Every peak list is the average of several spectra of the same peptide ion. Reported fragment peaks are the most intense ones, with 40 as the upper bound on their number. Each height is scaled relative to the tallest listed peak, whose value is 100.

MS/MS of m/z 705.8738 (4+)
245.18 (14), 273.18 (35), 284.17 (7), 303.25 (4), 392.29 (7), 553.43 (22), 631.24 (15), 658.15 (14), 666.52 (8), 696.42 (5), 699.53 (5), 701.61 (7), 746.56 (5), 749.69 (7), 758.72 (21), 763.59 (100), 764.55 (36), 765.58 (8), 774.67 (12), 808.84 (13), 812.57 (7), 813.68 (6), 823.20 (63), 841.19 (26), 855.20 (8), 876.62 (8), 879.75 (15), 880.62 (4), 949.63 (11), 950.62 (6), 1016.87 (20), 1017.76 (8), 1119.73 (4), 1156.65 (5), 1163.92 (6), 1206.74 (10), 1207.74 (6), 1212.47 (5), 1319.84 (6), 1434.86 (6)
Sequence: NWPPFFPLIHHDISNEIPIHLQR [0.99]
Mods: none
Molecular formula: C134H194N36O32
Explained intensity: 60%
Cleavages seen: 14 of 22
Labelled peaks:
245.18 14 unknown
273.18 35 a2+
284.17 7 b2-NH3+
303.25 4 y2+
392.29 7 unknown
553.43 22 y4+
631.24 15 unknown
658.15 14 unknown
666.52 8 y5+
696.42 5 unknown
699.53 5 unknown
701.61 7 p-H2O++++
746.56 5 y6-NH3+
749.69 7 unknown
758.72 21 unknown
763.59 100 y6+
764.55 36 y6+ iso1
765.58 8 unknown
774.67 12 unknown
808.84 13 y20+++
812.57 7 unknown
813.68 6 unknown
823.20 63 unknown
841.19 26 y21+++
855.20 8 y14++
876.62 8 y7+
879.75 15 unknown
880.62 4 unknown
949.63 11 unknown
950.62 6 unknown
1016.87 20 y17++
1017.76 8 unknown
1119.73 4 y9+
1156.65 5 unknown
1163.92 6 y19++
1206.74 10 y10+
1207.74 6 y10+ iso1
1212.47 5 y20++
1319.84 6 y11+
1434.86 6 y12+

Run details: The origin of the sample is Zea mays. The spectra were recorded with HCD fragmentation. The fragment scans are low resolution (about ±0.5 m/z).